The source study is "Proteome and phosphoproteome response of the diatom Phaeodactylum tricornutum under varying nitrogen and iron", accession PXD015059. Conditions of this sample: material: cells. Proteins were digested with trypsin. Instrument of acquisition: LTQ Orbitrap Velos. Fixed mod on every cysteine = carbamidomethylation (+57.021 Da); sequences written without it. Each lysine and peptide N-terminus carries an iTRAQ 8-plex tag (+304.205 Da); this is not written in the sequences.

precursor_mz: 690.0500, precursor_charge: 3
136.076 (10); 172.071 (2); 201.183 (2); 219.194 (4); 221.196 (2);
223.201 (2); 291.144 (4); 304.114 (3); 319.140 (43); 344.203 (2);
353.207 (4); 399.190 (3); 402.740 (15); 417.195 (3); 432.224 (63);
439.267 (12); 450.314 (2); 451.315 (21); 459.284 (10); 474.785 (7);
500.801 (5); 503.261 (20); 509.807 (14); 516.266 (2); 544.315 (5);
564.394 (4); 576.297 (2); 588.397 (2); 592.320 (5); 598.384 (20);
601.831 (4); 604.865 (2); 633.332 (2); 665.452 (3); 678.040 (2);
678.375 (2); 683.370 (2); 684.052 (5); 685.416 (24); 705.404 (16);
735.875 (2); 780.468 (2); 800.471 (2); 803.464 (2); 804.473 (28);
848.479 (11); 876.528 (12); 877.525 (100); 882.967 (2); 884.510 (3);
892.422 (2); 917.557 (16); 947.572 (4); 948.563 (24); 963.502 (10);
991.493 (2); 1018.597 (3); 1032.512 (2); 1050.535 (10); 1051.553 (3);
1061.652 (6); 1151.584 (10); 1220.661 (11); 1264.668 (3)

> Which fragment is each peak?
451.315,y1 +K
598.384,y2 +F
685.416,y3 +S
848.479,y4 +Y
963.502,y5 +D
1050.535,y6 +S
1151.584,y7 +T
576.297,y7++
1264.668,y8 +L
592.320,b3 +GET
705.404,b4 +I
804.473,b5 +V
917.557,b6 +L
1018.597,b7 +T
1220.661,b9 +SD
684.052,parent-H2O+++
304.114,internal-TSD
417.195,internal-LTSD
136.076,imm. Y

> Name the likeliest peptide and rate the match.
GETIVLTSDYSFK
Match probability: 99%